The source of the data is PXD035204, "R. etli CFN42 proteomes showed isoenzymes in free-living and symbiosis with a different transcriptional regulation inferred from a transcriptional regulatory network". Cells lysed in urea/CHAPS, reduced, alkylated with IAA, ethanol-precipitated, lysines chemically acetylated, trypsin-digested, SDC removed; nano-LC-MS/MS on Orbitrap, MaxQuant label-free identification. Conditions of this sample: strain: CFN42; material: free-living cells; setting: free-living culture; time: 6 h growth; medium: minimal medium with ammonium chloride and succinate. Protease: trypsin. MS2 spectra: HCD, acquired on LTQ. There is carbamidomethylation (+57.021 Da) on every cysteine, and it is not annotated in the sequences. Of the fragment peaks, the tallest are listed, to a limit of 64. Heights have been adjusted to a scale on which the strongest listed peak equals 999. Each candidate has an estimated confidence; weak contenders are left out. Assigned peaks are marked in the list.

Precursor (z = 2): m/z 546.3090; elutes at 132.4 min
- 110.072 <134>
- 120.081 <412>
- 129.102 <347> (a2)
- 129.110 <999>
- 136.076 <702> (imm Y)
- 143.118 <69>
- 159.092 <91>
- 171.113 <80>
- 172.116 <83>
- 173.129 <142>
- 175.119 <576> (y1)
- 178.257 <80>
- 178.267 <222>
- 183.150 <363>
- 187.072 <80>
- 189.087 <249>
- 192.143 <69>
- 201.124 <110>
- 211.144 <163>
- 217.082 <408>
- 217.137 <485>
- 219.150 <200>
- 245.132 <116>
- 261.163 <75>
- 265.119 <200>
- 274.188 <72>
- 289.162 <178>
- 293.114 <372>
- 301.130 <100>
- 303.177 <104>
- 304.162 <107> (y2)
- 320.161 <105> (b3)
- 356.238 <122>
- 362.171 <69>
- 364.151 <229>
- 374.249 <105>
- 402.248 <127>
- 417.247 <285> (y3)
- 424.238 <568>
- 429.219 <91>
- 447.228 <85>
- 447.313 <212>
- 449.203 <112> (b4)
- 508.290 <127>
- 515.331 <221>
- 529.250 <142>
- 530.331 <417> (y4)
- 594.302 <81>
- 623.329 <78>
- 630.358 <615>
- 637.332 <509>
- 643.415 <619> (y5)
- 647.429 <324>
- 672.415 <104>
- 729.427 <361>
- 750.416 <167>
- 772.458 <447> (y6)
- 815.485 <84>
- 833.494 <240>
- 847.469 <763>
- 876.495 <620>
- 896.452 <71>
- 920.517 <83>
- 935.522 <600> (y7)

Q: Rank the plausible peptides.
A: GVYEILLER
Posterior probability: 99%
Lower-ranked matches: nothing close
Another precursor seems to contribute: SEFVDLLGGR/2 at m/z 546.79, with b2 217.08, y3 289.16, b3 364.15, y4 402.25, y5 515.33, y6 630.36, y7 729.43, y8 876.50